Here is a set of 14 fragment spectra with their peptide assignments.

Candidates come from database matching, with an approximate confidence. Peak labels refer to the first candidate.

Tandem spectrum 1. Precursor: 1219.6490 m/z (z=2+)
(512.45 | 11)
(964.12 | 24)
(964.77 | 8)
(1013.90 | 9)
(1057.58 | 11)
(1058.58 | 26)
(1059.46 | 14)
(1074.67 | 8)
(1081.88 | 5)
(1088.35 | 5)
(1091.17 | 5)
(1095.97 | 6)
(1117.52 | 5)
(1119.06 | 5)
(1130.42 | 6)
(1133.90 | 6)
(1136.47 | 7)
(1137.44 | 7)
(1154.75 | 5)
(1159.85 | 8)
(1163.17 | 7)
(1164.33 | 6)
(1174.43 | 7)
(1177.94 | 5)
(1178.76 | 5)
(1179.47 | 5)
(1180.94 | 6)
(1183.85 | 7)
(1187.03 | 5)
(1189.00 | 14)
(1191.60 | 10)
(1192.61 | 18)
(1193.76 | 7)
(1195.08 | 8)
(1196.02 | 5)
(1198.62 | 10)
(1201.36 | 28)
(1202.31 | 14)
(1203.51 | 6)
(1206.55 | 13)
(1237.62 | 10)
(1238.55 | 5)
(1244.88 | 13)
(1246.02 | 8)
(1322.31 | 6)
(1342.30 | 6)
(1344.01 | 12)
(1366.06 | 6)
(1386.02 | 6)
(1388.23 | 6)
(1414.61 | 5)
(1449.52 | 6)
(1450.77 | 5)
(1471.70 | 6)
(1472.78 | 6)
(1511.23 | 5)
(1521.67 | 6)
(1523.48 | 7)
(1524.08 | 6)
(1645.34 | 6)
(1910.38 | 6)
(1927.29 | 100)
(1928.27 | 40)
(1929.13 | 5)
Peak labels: 512.45: b5 | 964.12: y17++ | 964.77: b10-H2O | 1013.90: y18++ | 1081.88: y9 | 1095.97: b11 | 1177.94: b12-NH3 | 1178.76: b12-NH3 M+1 | 1195.08: b12 | 1196.02: b12 M+1 | 1244.88: y10 | 1246.02: y10 M+1 | 1344.01: y11 | 1927.29: y17 | 1928.27: y17 M+1
Match: DLALVPANSTLVYEVEMISFVK, probability 90%
PTMs: none
Mass error: +0.8 ppm
Intensity explained: 40%
Cleavages seen: 5 of 21
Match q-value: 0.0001

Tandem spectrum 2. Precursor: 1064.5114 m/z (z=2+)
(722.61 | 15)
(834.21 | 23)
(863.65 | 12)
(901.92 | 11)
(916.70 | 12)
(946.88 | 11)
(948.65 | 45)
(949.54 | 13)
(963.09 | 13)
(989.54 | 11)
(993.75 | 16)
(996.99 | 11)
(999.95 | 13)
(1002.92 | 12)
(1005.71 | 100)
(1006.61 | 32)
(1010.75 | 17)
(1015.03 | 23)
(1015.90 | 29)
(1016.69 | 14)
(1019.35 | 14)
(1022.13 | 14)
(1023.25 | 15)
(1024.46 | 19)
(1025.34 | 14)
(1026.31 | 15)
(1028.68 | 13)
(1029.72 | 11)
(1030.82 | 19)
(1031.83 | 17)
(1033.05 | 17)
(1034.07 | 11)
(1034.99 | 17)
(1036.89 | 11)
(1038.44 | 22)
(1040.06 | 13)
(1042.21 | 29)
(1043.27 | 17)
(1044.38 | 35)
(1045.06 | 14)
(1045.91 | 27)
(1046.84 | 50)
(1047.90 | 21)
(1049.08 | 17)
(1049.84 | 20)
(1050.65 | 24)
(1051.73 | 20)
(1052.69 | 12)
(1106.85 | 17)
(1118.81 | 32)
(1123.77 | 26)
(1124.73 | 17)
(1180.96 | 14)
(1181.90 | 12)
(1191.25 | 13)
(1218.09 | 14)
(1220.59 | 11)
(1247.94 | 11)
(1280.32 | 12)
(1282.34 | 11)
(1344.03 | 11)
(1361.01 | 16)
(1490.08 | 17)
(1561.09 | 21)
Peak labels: 722.61: y5 | 948.65: y7 | 949.54: y7 M+1 | 1005.71: y8 | 1006.61: y8 M+1 | 1010.75: b8 | 1118.81: y9 | 1123.77: b9 | 1124.73: b9 M+1 | 1361.01: y11 | 1561.09: y13
Match: YYLQAENQLGPEWTLM(+15.99)R, probability 99%
PTMs: oxidation on M16
Mass error: -0.6 ppm
Intensity explained: 27%
Cleavages seen: 6 of 16
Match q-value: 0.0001

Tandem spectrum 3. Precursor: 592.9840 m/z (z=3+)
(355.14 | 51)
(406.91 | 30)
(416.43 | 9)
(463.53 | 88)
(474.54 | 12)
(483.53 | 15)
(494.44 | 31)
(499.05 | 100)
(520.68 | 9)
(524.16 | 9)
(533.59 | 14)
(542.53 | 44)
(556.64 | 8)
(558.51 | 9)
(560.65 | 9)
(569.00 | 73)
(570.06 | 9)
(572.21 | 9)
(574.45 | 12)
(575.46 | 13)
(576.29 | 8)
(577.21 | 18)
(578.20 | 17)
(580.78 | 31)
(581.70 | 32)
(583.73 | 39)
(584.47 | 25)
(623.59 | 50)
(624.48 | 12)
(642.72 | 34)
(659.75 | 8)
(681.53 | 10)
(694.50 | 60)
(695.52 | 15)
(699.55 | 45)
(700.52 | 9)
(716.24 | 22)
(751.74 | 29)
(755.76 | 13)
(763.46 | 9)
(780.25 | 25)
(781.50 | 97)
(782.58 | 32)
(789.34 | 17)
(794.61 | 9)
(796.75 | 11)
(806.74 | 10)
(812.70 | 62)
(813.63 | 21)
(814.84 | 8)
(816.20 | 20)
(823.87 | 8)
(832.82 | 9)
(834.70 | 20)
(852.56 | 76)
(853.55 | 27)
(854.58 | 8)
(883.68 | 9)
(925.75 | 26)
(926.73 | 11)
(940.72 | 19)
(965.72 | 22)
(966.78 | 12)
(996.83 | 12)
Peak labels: 406.91: b9++ | 463.53: b10++ | 483.53: y9++ | 494.44: y4 | 499.05: b11++ | 533.59: b12-H2O++ | 542.53: b12++ | 569.00: b13-H2O++ | 623.59: y5 | 624.48: y5 M+1 | 642.72: b14++ | 681.53: b8-H2O | 694.50: y6 | 695.52: y6 M+1 | 699.55: b8 | 700.52: b8 M+1 | 716.24: b15++ | 751.74: b16++ | 781.50: y7 | 782.58: y7 M+1 | 789.34: y16++ | 794.61: b9-H2O | 812.70: b9 | 813.63: b9 M+1 | 816.20: b17++ | 832.82: y17++ | 852.56: y8 | 853.55: y8 M+1 | 925.75: b10 | 926.73: b10 M+1 | 965.72: y9 | 966.78: y9 M+1 | 996.83: b11
Match: ISDGAAALLLASAEFAEK, probability 99%
PTMs: none
Mass error: -0.2 ppm
Intensity explained: 70%
Cleavages seen: 12 of 17
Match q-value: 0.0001

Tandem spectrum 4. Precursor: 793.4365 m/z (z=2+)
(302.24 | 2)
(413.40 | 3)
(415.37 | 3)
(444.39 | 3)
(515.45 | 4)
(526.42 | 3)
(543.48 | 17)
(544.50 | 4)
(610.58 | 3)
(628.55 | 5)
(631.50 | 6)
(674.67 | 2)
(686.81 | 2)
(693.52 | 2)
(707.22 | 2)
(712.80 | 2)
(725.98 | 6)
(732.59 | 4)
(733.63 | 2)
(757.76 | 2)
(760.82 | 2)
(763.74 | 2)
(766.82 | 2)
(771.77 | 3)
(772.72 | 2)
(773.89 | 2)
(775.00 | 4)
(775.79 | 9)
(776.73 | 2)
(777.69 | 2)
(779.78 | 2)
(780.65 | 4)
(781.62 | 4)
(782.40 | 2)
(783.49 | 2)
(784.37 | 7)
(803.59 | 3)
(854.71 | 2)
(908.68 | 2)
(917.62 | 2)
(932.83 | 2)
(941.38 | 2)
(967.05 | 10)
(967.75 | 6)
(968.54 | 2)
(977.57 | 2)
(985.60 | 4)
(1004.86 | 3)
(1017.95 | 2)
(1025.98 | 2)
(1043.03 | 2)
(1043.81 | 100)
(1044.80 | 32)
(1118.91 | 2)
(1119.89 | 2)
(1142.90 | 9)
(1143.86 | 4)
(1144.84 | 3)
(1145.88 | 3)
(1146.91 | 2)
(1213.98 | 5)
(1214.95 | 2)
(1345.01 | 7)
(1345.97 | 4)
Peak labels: 444.39: b4 | 515.45: a5 | 526.42: b5-NH3 | 543.48: b5 | 544.50: b5 M+1 | 628.55: y5-NH3 | 732.59: y6 | 733.63: y6 M+1 | 854.71: b8 | 1043.81: y9 | 1044.80: y9 M+1 | 1142.90: y10 | 1143.86: y10 M+1 | 1213.98: y11 | 1214.95: y11 M+1 | 1345.01: y12 | 1345.97: y12 M+1
Match: LQMAVPTLSDELIR, probability 90%
PTMs: none
Mass error: +2.5 ppm
Intensity explained: 59%
Cleavages seen: 5 of 13
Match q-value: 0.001

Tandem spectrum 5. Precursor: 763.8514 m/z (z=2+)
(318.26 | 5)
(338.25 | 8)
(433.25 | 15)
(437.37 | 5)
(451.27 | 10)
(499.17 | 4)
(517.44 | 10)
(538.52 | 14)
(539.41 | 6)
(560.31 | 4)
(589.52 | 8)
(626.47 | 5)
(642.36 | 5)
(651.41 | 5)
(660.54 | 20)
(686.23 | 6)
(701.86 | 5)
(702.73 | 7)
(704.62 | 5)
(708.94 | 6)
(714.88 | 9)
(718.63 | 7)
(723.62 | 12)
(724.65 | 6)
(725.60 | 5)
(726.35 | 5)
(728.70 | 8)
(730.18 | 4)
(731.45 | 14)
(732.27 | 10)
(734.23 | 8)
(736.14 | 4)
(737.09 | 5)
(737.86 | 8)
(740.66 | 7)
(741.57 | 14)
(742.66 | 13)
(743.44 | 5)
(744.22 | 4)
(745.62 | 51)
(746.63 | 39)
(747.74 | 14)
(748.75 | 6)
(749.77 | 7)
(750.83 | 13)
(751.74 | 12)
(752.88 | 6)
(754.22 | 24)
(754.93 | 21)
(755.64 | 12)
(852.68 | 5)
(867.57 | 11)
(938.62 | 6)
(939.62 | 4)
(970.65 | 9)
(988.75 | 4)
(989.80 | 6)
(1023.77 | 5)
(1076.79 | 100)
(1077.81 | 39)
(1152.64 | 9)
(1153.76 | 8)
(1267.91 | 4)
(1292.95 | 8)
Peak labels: 433.25: b4-H2O | 451.27: b4 | 589.52: y5 | 660.54: y6 | 741.57: y7-H2O | 754.93: precursor-H2O++ | 867.57: b8 | 938.62: b9 | 939.62: b9 M+1 | 1076.79: y10 | 1077.81: y10 M+1 | 1292.95: y12
Match: SM(+15.99)SEPGYVANTAQR, probability 90%
PTMs: oxidation on M2
Mass error: +3.4 ppm
Intensity explained: 35%
Cleavages seen: 4 of 13
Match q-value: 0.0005

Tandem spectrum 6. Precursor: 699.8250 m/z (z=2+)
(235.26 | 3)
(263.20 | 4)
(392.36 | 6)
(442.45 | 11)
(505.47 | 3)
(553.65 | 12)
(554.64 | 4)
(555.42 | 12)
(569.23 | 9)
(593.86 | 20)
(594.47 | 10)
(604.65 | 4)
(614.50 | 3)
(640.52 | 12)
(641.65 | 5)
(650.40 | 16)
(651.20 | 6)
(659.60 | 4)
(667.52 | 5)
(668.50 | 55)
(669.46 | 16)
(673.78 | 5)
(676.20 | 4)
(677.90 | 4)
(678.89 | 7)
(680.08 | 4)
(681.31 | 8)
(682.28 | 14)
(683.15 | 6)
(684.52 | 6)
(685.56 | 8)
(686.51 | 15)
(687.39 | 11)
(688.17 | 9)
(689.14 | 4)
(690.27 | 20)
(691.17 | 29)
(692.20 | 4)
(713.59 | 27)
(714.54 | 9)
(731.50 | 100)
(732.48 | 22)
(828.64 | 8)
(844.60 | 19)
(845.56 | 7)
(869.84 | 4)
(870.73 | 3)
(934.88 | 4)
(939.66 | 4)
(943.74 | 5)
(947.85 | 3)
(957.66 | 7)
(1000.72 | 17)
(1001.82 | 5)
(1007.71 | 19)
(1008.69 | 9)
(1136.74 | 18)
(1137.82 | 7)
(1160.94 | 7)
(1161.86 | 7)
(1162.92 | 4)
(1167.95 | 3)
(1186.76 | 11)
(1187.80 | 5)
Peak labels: 235.26: a2 | 263.20: b2 | 392.36: b3 | 555.42: b4 | 569.23: y9++ | 640.52: a5 | 650.40: b5-H2O or y10++ | 668.50: b5 | 669.46: b5 M+1 | 691.17: precursor-H2O++ | 731.50: y6 | 732.48: y6 M+1 | 844.60: y7 | 845.56: y7 M+1 | 1007.71: y8 | 1008.69: y8 M+1 | 1136.74: y9 | 1137.82: y9 M+1
Match: VYEYIPDENEK, probability 99%
PTMs: none
Mass error: +0.3 ppm
Intensity explained: 51%
Cleavages seen: 4 of 10
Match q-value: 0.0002

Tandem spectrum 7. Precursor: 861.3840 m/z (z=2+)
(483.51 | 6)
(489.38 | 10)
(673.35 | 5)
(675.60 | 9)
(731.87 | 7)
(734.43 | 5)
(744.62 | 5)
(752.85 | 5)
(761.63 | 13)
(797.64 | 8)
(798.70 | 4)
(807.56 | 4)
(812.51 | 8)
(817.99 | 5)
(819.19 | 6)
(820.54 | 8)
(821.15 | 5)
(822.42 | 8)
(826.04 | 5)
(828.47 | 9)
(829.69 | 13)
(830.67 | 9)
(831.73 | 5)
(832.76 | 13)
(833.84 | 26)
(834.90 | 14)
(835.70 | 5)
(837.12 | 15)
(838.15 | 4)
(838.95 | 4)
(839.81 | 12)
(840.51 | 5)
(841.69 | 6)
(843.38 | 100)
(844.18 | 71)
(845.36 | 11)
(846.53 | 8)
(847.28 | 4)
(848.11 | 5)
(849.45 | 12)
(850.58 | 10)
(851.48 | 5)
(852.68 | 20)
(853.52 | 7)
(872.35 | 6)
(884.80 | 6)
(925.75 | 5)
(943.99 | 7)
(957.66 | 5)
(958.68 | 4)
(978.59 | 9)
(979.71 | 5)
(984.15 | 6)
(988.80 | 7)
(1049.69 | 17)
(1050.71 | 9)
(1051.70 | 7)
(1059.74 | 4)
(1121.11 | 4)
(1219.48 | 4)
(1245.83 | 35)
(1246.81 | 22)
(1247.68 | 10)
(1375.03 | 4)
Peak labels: 673.35: b6 | 734.43: y6 | 744.62: b7 | 761.63: y13++ | 849.45: y7 | 852.68: precursor-H2O++ | 978.59: y8 | 979.71: y8 M+1 | 988.80: b9 | 1049.69: y9 | 1050.71: y9 M+1 | 1059.74: b10 | 1245.83: y11 | 1246.81: y11 M+1
Match: LSM(+15.99)EPVAEDATEEER, probability 99%
PTMs: oxidation on M3
Mass error: +4.2 ppm
Intensity explained: 24%
Cleavages seen: 7 of 14
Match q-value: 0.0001

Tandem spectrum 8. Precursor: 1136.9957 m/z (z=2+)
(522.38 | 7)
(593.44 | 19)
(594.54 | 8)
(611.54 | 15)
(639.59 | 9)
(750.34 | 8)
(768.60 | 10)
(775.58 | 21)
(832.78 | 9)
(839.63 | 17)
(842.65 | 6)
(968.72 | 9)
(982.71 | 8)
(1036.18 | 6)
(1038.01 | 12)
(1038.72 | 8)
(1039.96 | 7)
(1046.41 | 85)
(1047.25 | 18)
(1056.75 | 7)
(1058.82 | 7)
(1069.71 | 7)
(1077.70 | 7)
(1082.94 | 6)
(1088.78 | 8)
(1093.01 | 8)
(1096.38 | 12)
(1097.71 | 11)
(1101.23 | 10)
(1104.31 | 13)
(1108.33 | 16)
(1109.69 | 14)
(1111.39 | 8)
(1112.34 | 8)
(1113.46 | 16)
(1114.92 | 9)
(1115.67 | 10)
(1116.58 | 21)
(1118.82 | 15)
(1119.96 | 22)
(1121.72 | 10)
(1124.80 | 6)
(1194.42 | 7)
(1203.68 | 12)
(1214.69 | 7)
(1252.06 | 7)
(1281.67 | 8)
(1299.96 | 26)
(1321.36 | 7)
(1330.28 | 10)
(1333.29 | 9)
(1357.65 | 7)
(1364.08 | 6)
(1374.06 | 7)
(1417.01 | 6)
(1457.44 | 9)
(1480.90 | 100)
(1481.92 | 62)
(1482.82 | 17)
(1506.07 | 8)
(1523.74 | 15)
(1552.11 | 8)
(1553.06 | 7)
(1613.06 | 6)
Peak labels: 639.59: y5 | 768.60: y6 | 775.58: b10-H2O | 839.63: y7 | 968.72: y8 | 1046.41: y22++ | 1115.67: b14-H2O | 1116.58: b14-NH3 | 1480.90: y14 | 1481.92: y14 M+1 | 1506.07: b18
Match: (-17.03)-QAPPSGGGSAPGGETAEAEYDDVK, probability 90%
PTMs: cyclisation to pyroglutamate on the N-terminus
Mass error: +0.0 ppm
Intensity explained: 40%
Cleavages seen: 6 of 23
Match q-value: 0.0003

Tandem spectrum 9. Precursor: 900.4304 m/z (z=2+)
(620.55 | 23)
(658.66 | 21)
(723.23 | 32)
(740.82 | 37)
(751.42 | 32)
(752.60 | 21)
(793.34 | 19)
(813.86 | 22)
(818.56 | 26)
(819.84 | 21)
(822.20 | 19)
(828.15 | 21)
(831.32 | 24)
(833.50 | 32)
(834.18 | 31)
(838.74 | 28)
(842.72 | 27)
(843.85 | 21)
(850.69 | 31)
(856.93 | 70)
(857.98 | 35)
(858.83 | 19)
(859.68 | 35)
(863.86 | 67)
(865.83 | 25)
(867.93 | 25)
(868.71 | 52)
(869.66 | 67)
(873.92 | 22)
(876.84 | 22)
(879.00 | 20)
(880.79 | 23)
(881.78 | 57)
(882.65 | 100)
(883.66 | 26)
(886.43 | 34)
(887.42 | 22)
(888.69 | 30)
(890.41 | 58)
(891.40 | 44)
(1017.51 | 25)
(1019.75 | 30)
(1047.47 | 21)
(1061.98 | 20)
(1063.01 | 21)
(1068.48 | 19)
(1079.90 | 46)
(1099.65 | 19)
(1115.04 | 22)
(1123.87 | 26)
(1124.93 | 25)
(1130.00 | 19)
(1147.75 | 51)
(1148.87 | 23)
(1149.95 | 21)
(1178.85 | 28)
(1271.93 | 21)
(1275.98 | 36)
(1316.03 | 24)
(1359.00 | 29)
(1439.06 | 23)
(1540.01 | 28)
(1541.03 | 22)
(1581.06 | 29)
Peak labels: 890.41: y8 | 1019.75: y9 | 1147.75: y10 | 1148.87: y10 M+1 | 1275.98: y11 | 1439.06: y12 | 1540.01: y13 | 1541.03: y13 M+1
Match: M(+15.99)ITYQQEMEAAVLEK, probability 90%
PTMs: oxidation on M1
Mass error: -1.0 ppm
Intensity explained: 14%
Cleavages seen: 6 of 14
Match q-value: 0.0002

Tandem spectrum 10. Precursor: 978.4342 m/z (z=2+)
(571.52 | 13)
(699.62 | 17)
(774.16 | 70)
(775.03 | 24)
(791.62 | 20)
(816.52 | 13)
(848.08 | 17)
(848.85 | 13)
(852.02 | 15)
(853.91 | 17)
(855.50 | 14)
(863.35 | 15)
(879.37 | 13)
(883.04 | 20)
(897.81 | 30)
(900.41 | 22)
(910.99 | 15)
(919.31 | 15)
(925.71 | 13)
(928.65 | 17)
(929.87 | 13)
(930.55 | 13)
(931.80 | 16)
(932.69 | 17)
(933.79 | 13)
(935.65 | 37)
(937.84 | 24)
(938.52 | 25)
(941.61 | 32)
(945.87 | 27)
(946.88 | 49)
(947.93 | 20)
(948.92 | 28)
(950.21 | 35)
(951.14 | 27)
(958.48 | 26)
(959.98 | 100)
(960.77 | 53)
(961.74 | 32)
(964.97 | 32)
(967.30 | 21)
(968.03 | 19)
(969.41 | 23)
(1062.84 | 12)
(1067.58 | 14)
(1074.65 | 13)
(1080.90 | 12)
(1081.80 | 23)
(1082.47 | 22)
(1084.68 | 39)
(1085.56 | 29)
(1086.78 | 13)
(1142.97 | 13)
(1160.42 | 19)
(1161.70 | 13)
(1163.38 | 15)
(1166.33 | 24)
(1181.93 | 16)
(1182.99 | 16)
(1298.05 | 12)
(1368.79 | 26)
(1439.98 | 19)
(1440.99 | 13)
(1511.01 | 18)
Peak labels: 791.62: y15++ | 848.08: y16++ | 855.50: b9-NH3 | 1084.68: y9 | 1085.56: y9 M+1
Match: NFLAAAGQVNM(+15.99)DAEM(+15.99)EGR, probability 90%
PTMs: oxidation on M11 and oxidation on M15
Mass error: +1.3 ppm
Intensity explained: 8%
Cleavages seen: 3 of 17
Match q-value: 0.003

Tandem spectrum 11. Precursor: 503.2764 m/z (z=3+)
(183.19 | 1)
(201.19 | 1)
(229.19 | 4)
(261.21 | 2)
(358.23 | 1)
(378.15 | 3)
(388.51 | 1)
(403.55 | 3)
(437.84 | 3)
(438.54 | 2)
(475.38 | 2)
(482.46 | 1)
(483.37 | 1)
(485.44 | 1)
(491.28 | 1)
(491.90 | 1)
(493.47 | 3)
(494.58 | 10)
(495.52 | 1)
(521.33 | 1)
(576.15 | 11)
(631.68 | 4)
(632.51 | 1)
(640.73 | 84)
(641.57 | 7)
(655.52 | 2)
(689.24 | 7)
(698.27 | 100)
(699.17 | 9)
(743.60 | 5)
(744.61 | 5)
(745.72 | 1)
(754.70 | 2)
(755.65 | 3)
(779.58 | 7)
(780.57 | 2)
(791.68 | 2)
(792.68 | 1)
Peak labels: 229.19: b2 | 437.84: y7++ | 494.58: y8++ | 576.15: y9++ | 640.73: y10++ | 698.27: y11++
Match: IDEYIVFKPLDR, probability 99%
PTMs: none
Mass error: -0.6 ppm
Intensity explained: 71%
Cleavages seen: 5 of 11
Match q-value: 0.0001

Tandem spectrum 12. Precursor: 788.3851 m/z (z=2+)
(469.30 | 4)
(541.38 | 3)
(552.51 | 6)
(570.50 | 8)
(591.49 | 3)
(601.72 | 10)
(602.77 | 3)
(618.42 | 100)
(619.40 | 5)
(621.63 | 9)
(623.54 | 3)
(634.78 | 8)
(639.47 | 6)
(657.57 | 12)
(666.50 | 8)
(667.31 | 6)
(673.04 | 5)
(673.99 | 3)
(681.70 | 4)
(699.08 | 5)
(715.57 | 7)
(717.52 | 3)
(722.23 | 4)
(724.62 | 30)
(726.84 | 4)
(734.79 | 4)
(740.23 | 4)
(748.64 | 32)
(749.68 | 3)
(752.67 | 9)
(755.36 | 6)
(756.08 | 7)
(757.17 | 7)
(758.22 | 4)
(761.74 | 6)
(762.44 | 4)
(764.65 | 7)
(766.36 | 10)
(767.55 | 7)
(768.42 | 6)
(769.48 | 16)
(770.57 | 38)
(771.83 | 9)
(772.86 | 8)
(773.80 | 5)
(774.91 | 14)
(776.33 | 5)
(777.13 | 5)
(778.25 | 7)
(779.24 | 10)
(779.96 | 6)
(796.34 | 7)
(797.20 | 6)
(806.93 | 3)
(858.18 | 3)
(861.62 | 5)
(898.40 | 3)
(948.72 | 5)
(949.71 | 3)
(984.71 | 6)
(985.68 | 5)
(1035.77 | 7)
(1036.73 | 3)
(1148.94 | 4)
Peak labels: 541.38: b6 | 717.52: y7 | 724.62: y15++ | 779.24: precursor-H2O++
Match: GAPSDLSSSGATALADR, probability 90%
PTMs: none
Mass error: +1.3 ppm
Intensity explained: 8%
Cleavages seen: 3 of 16
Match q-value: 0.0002

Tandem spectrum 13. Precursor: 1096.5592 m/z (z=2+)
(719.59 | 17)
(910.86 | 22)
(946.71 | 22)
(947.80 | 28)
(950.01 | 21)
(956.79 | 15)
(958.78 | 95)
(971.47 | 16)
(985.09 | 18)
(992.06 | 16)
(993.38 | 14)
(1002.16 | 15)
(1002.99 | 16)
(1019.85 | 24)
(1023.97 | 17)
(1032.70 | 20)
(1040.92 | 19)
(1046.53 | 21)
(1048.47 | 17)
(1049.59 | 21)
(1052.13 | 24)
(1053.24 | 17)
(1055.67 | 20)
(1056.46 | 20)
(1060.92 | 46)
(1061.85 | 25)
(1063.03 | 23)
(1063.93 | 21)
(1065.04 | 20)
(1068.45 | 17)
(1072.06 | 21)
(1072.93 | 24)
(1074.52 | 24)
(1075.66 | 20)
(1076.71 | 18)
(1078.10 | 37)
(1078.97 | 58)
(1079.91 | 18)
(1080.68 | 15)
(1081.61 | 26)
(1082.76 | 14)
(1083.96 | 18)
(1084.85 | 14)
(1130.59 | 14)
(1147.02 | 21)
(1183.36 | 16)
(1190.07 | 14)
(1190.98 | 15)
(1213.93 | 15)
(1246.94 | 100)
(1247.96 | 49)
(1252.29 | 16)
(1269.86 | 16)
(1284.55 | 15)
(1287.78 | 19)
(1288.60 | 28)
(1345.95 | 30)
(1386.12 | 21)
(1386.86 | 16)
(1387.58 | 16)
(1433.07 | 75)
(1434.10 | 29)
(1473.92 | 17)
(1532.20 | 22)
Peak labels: 719.59: y7 | 946.71: b9 | 947.80: y9 | 958.78: y19++ | 1060.92: y10 | 1061.85: y10 M+1 | 1246.94: y12 | 1247.96: y12 M+1 | 1345.95: y13 | 1433.07: y14 | 1434.10: y14 M+1 | 1473.92: b14 | 1532.20: y15
Match: EFPDATVSVGELDLSSLASVR, probability 90%
PTMs: none
Mass error: +1.4 ppm
Intensity explained: 36%
Cleavages seen: 8 of 20
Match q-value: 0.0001

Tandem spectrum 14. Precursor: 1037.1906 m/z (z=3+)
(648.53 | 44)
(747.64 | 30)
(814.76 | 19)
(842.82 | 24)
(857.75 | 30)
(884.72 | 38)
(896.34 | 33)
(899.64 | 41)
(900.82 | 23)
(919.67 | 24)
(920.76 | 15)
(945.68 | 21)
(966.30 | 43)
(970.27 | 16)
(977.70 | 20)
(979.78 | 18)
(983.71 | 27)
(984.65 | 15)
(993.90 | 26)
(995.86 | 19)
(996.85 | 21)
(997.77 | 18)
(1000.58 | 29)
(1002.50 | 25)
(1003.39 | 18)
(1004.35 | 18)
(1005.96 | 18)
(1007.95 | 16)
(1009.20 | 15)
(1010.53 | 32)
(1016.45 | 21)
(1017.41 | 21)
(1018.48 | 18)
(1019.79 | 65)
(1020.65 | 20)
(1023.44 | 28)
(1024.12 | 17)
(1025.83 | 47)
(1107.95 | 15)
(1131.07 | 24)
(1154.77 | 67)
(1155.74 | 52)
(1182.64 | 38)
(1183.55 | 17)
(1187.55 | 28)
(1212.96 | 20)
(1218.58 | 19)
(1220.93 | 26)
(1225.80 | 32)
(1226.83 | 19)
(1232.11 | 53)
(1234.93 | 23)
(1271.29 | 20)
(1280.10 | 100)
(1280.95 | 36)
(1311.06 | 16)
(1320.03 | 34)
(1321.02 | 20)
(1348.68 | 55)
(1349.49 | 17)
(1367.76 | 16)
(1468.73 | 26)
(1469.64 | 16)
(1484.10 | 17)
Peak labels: 648.53: y6 | 747.64: y7 | 814.76: y15++ | 884.72: y8 | 896.34: y16++ | 945.68: y17++ | 966.30: y26+++ | 979.78: b9 | 983.71: y9 | 984.65: y9 M+1 | 1187.55: y21++ | 1220.93: b11 | 1232.11: b22++ | 1280.10: y23++ | 1311.06: b24++ | 1320.03: b12 | 1321.02: b12 M+1
Match: LTSLHGQLEQLVYGTEQNDVHVGTISDR, probability 99%
PTMs: none
Mass error: +0.8 ppm
Intensity explained: 32%
Cleavages seen: 12 of 27
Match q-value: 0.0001

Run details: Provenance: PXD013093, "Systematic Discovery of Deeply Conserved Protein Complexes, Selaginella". Biological source: Selaginella moellendorffii. Protease: trypsin. Spectra from Orbitrap Fusion Lumos. Fragment tolerance: 0.5 m/z.